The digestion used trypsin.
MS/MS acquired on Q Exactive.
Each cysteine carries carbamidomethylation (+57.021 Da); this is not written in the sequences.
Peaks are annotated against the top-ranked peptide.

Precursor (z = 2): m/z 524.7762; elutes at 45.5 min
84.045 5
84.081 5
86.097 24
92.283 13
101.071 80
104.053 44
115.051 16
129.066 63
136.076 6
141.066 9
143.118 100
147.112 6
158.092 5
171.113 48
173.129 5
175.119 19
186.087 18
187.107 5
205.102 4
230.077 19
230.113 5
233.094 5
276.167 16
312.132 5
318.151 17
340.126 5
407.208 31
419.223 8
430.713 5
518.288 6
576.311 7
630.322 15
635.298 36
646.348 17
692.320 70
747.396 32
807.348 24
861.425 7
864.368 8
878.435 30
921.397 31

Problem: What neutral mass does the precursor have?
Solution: Mass (neutral) 1047.538 Da, computed as (m/z − 1.00728) × 2.

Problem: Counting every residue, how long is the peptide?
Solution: Number of residues: 10.

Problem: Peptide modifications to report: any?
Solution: No reportable modification.

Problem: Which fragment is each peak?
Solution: 84.045 -> imm. Q-NH3, 84.081 -> imm. K-NH3, 101.071 -> imm. Q, 104.053 -> imm. M, 143.118 -> a2, 147.112 -> y1, 171.113 -> b2, 187.107 -> y2-NH3, 419.223 -> y4, 430.713 -> y8-H2O 2+, 518.288 -> y5, 630.322 -> b6, 646.348 -> y6, 747.396 -> y7, 878.435 -> y8

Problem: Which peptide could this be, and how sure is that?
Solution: AVMTQVTNGK (99%)
Looks chimeric with: GAGGDGPMMTR (2+), giving 129.066 -> b2, 175.119 -> y1, 186.087 -> b3, 276.167 -> y2, 407.208 -> y3, 635.298 -> y5, 692.320 -> y6, 807.348 -> y7, 864.368 -> y8